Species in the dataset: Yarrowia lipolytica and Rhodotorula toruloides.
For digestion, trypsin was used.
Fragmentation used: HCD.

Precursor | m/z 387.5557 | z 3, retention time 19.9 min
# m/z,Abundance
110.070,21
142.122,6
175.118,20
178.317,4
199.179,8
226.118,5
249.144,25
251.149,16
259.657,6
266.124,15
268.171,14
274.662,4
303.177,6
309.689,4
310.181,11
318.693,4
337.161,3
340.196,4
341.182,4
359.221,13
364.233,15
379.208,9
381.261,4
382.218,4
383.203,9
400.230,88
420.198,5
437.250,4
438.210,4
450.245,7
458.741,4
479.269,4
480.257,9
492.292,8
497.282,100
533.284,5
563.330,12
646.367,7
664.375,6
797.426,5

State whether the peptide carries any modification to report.
No, none to report.

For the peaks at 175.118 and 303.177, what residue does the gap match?
A difference of 128.059 is observed; it matches glutamine (Q), residue mass 128.059.

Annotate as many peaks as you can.
| m/z | ion |
|---|---|
| 175.118 | y1 |
| 303.177 | y2 |
| 400.230 | y3 |
| 497.282 | y4 |
| 249.144 | y4^2 |
| 797.426 | y7 |
| 364.233 | b3 |
| 492.292 | b4 |
| 563.330 | b5 |
| 664.375 | b6 |
| 382.218 | y3-H2O |
| 383.203 | y3-NH3 |
| 479.269 | y4-H2O |
| 480.257 | y4-NH3 |
| 458.741 | y8-H2O^2 |
| 646.367 | b6-H2O |
| 199.179 | a2 |
| 226.118 | int PQ |
| 251.149 | int LH |
| 266.124 | int HQ |
| 337.161 | int HQA |
| 379.208 | int LHQ |
| 438.210 | int HQAT |
| 450.245 | int LHQA |
| 110.070 | Imm-H |

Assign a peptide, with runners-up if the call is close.
LLHQATPPQR
Estimated probability: 99%